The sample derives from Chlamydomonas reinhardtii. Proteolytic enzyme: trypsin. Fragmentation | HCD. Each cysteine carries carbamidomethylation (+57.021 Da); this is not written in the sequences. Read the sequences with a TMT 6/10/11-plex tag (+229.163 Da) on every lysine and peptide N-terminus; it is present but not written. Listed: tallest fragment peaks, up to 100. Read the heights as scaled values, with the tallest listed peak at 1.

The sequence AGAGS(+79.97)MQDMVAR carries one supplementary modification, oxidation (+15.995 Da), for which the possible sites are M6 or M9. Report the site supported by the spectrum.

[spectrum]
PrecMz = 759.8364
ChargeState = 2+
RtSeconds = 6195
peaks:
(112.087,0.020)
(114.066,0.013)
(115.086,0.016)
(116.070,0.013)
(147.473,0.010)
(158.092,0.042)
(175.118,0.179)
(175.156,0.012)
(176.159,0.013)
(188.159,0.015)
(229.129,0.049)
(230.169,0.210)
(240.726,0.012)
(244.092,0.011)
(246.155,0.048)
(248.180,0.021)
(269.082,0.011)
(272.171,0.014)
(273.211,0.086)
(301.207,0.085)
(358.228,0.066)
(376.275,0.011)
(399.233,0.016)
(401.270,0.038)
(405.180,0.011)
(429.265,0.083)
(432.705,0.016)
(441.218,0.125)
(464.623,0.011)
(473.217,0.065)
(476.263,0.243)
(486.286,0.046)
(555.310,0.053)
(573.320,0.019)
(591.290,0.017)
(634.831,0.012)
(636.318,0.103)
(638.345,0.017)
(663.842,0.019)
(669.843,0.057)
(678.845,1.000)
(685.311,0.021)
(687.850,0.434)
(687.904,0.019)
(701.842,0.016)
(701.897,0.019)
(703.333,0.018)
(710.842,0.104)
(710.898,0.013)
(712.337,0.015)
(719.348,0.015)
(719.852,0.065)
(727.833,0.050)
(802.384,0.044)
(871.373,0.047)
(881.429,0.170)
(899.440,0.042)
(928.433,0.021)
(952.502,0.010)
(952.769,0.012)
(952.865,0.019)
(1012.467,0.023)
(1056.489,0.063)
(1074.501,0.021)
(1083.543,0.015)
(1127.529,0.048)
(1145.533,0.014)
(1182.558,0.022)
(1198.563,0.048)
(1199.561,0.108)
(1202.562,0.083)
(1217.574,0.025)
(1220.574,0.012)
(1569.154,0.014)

Result: site M6, AGAGS(+79.97)M(+15.99)QDMVAR. The fragment evidence, y4 at 476.263, y5 at 591.290 and y6 at 719.348, agrees with M6 but not with M9.

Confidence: 99%
Assigned peaks: 112.09 is imm R-NH3, 158.09 is y1-NH3, 175.12 is y1, 229.13 is y2-NH3, 230.17 is intact tag, 246.16 is y2, 273.21 is a1, 301.21 is b1, 358.23 is b2, 401.27 is a3, 429.27 is b3, 476.26 is y4, 486.29 is b4, 555.31 is b5-H3PO4, 591.29 is y5, 710.84 is precursor-H3PO4(2+), 719.35 is y6, 727.83 is precursor-CH4SO(2+), 802.38 is y7-CH4SO